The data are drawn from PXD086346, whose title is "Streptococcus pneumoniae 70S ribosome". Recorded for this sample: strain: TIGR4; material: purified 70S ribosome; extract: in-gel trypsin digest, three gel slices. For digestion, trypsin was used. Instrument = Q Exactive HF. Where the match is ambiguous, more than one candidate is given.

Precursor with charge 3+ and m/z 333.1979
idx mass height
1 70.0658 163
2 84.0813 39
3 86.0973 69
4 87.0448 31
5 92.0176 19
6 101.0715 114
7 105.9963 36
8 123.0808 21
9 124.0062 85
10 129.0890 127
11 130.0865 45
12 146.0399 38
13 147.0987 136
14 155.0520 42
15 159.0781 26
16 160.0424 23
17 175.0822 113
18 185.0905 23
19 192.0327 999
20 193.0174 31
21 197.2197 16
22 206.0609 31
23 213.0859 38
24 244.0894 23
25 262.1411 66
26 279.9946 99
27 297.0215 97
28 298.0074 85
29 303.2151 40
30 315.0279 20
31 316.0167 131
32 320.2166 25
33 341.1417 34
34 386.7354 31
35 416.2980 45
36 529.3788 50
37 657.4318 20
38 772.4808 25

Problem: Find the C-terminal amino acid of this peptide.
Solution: R, that is, arginine.

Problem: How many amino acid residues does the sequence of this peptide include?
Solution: Number of residues: 9.

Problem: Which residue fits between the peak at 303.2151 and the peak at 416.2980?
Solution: The match is leucine or isoleucine (L/I): gap 113.0829, residue mass 113.0841.

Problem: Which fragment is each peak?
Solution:
m/z 303.2151: y2 +KR
m/z 416.2980: y3 +L
m/z 529.3788: y4 +L
m/z 657.4318: y5 +Q
m/z 772.4808: y6 +D
m/z 386.7354: y6++
m/z 341.1417: b4
m/z 101.0715: a2
m/z 70.0658: immonium P
m/z 84.0813: immonium K-NH3
m/z 86.0973: immonium L/I

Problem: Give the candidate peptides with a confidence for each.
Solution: GAPDQLLKR - very strong

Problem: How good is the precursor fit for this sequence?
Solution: With a calculated m/z of 333.1978, the error comes to +0.2 ppm.

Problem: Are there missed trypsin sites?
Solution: Missed after K8; count 1.